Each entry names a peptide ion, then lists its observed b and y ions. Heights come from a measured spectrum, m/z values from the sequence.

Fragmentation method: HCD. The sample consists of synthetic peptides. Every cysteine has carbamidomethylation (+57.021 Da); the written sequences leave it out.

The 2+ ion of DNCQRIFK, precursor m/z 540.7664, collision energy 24
147.113 21 y1+
230.077 6 b2+
294.181 21 y2+
337.637 5 b5++
390.108 3 b3+
394.179 4 b6++
407.265 4 y3+
426.231 14 y6++
467.714 2 b7++
483.253 100 y7++
563.366 7 y4+
674.267 10 b5+
691.425 10 y5+
787.352 26 b6+
851.456 11 y6+
934.420 33 b7+

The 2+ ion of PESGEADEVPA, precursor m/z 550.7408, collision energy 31
187.108 100 y2+
227.103 5 b2+
314.135 4 b3+
500.199 8 b5+
571.236 8 b6+
686.263 11 b7+
815.305 16 b8+
914.374 7 b9+

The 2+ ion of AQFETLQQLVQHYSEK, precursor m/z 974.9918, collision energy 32
147.113 13 y1+
200.103 100 b2+
276.155 6 y2+
347.171 29 b3+
363.187 35 y3+
476.214 14 b4+
526.251 37 y4+
577.262 13 b5+
630.323 2 y10++
663.310 55 y5+
686.865 3 y11++
690.346 13 b6+
737.388 9 y12++
791.368 36 y6+
793.902 2 b13++
801.910 5 y13++
818.404 6 b7+
875.444 25 y14++
890.437 42 y7+
946.463 7 b8+
1003.521 37 y8+
1059.547 7 b9+
1131.579 30 y9+
1158.615 4 b10+
1259.638 32 y10+
1372.722 24 y11+
1423.733 4 b12+
1473.770 23 y12+
1586.796 8 b13+
1602.812 9 y13+
1749.881 11 y14+

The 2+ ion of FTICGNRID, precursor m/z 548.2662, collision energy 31
134.045 1 y1+
247.129 1 y2+
249.123 29 b2+
362.207 1 b3+
367.666 10 y6++
403.230 2 y3+
424.208 11 y7++
425.205 3 b7++
474.732 1 y8++
517.273 3 y4+
522.238 1 b4+
574.294 44 y5+
734.325 100 y6+
847.409 61 y7+
849.404 3 b7+
948.457 14 y8+

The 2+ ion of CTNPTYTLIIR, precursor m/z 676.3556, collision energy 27
175.119 20 y1+
262.086 31 b2+
288.203 7 y2+
376.129 17 b3+
401.287 6 y3+
488.795 19 y8++
514.371 5 y4+
615.419 14 y5+
778.482 13 y6+
879.530 13 y7+
976.583 100 y8+
1090.625 33 y9+

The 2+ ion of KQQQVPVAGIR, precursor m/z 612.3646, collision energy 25
175.119 13 y1+
257.161 17 b2+
356.229 5 y7++
385.219 12 b3+
416.262 5 y4+
484.288 5 y9++
548.317 47 y10++
711.451 30 y7+
839.510 34 y8+
967.568 100 y9+
1049.610 6 b10+
1095.627 29 y10+

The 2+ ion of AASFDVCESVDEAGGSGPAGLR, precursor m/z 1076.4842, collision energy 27
143.081 6 b2+
175.119 19 y1+
230.114 15 b3+
288.203 6 y2+
345.224 29 y3+
377.182 4 b4+
416.262 2 y4+
492.209 43 b5+
513.314 21 y5+
570.336 36 y6+
591.277 25 b6+
657.368 18 y7+
714.389 26 y8+
751.308 10 b7+
771.411 84 y9+
781.349 3 y16++
842.448 61 y10+
880.351 12 b8+
961.931 3 y19++
967.383 8 b9+
971.490 39 y11+
1066.451 3 b10+
1086.517 100 y12+
1181.478 6 b11+
1185.586 35 y13+
1272.618 72 y14+
1310.521 7 b12+
1381.558 3 b13+
1401.661 43 y15+
1561.691 86 y16+
1660.760 13 y17+
1775.786 11 y18+

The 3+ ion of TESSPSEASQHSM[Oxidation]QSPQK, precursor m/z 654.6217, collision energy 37
147.113 11 y1+
231.098 100 b2+
275.171 6 y2+
318.130 13 b3+
372.224 52 y3+
459.256 18 y4+
479.724 6 y8++
587.315 4 y5+
622.788 9 y11++
687.309 9 y12++
730.825 17 y13++
734.350 5 y6+
779.352 30 y14++
821.382 17 y7+
822.868 5 y15++
866.384 7 y16++
958.441 18 y8+
1086.500 4 y9+
1173.532 10 y10+
1244.569 6 y11+
1373.611 2 y12+
1460.643 2 y13+

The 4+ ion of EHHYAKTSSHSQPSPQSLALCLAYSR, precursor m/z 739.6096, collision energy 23
175.119 13 y1+
262.151 11 y2+
267.109 9 b2+
385.187 14 y6++
425.214 40 y3+
441.729 15 y7++
477.247 5 y8++
496.251 49 y4+
601.612 12 b16+++
609.336 38 y5+
630.622 35 b17+++
668.317 22 b18+++
689.861 17 y12++
691.996 57 b19+++
729.691 24 b20+++
733.377 54 y13++
769.366 100 y6+
773.390 7 y21+++
783.034 9 b21+++
789.358 25 b14++
820.729 6 b22+++
844.408 12 b23+++
851.424 5 y23+++
882.450 57 y7+
901.914 16 b16++
945.430 40 b17++
953.487 51 y8+
1001.972 12 b18++
1037.490 52 b19++
1094.032 17 b20++
1153.603 8 y10+

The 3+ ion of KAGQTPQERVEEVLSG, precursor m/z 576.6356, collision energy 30
163.071 55 y2+
200.139 2 b2+
276.155 4 y3+
385.219 1 b4+
486.267 3 b5+
498.765 2 b9++
504.266 1 y5+
548.299 3 b10++
612.820 8 b11++
677.341 57 b12++
711.378 2 b7+
726.876 100 b13++
783.418 47 b14++
840.421 1 b8+

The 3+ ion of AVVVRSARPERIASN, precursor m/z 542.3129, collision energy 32
133.061 50 y1+
171.113 59 b2+
220.093 18 y2+
270.181 12 b3+
420.264 100 b8++
507.278 10 y9++
525.351 7 b5+
533.312 15 b10++
550.794 22 y10++
560.315 11 y5+
611.362 5 b11++
678.379 9 y12++
727.913 26 y13++
786.410 48 y7+

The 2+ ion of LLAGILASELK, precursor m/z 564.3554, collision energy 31
147.113 4 y1+
227.175 49 b2+
260.197 4 y2+
298.213 6 b3+
330.700 1 y6++
355.234 13 b4+
387.242 1 y7++
389.239 3 y3+
451.271 1 y9++
468.318 5 b5+
476.271 8 y4+
507.813 1 y10++
547.309 15 y5+
581.402 1 b6+
652.439 1 b7+
660.393 30 y6+
773.477 5 y7+
830.498 32 y8+
901.535 100 y9+
1014.619 8 y10+

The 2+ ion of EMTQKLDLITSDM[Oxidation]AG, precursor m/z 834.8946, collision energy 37
147.076 12 y2+
261.090 28 b2+
294.112 100 y3+
731.376 59 b6+
846.403 63 b7+
959.487 79 b8+
1072.571 17 b9+